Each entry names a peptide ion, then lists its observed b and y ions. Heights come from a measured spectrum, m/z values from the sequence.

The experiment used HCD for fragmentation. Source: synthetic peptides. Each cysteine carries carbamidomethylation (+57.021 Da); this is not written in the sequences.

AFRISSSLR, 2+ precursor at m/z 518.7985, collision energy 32
175.119	100	y1
219.113	52	b2
288.203	5	y2
375.214	28	b3
409.746	33	y7++
431.743	1	b8++
462.267	14	y4
483.280	28	y8++
488.298	7	b4
549.299	66	y5
575.330	7	b5
662.383	77	y6
749.394	41	b7
818.484	30	y7
862.478	35	b8
965.553	2	y8

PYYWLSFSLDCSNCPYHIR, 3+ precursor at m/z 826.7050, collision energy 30
175.119	33	y1
261.123	100	b2
288.203	25	y2
423.208	5	y6++
424.187	63	b3
425.262	31	y3
588.325	5	y4
603.761	16	y9++
610.266	20	b4
661.274	9	y10++
685.378	75	y5
717.816	5	y11++
723.350	15	b5
761.332	15	y12++
810.382	5	b6
834.867	19	y13++
845.409	26	y6
878.383	33	y14++
934.925	23	y15++
957.451	3	b7
959.452	28	y7
1027.964	15	y16++
1046.484	27	y8
1109.496	13	y17++
1206.514	33	y9
1321.541	35	y10
1434.625	13	y11
1521.657	18	y12
1668.726	4	y13
1755.758	3	y14

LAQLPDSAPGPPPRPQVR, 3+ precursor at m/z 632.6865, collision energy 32
175.119	3	y1
185.128	6	b2
313.187	26	b3
426.271	3	b4
473.783	1	y8++
499.299	1	y4
550.820	10	y10++
586.338	2	y11++
629.854	25	y12++
687.368	6	y13++
735.894	100	y14++
792.436	14	y15++
856.466	4	y16++
891.984	2	y17++

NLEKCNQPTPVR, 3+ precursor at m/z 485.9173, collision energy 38
175.119	30	y1
186.124	4	y3++
228.134	14	b2
243.140	1	b4++
274.187	4	y2
285.174	4	y5++
323.155	1	b5++
357.177	5	b3
371.240	63	y3
380.176	1	b6++
444.206	1	b7++
472.288	15	y4
485.272	4	b4
550.287	3	y9++
569.341	100	y5
614.809	1	y10++
645.302	4	b5
697.399	4	y6
759.345	3	b6
811.442	7	y7
887.404	1	b7
971.473	9	y8
1099.568	1	y9

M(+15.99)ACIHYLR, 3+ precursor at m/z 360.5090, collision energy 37
175.119	66	y1
219.080	1	b2
226.137	1	y3++
288.203	47	y2
294.666	56	y4++
351.208	3	y5++
379.110	1	b3
431.224	2	y6++
451.266	100	y3
492.194	3	b4
588.325	44	y4
701.409	7	y5
861.440	1	y6

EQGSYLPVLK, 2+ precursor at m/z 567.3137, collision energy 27
147.113	24	y1
258.108	18	b2
260.197	16	y2
456.318	100	y4
569.402	49	y5
732.465	37	y6
819.497	15	y7
876.519	82	y8

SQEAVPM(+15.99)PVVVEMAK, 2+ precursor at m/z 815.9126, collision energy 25
216.098	11	b2
345.140	7	b3
416.178	27	b4
515.246	27	b5
558.793	15	y10++
577.301	1	y5
608.327	2	y11++
676.370	1	y6
872.491	6	y8
1019.526	2	y9
1116.579	100	y10
1215.648	8	y11
1286.685	2	y12

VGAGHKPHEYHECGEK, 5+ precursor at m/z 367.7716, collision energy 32
147.113	87	y1
157.097	10	b2
167.092	100	y3++
247.107	11	y4++
276.155	20	y2
333.177	83	y3
380.158	41	y6++
461.690	15	y7++
493.208	82	y4
517.565	32	y12+++
536.572	61	y13+++
594.741	94	y9++
622.250	90	y5
643.267	90	y10++
707.314	22	y11++
759.309	52	y6
922.372	46	y7
1051.415	49	y8
1188.474	20	y9

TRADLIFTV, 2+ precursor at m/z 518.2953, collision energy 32
118.086	12	y1
219.134	48	y2
258.156	1	b2
279.156	1	b5++
329.193	1	b3
335.698	1	b6++
366.202	3	y3
409.232	1	b7++
444.220	19	b4
459.756	3	b8++
557.304	51	b5
670.388	100	b6
817.457	69	b7
918.504	10	b8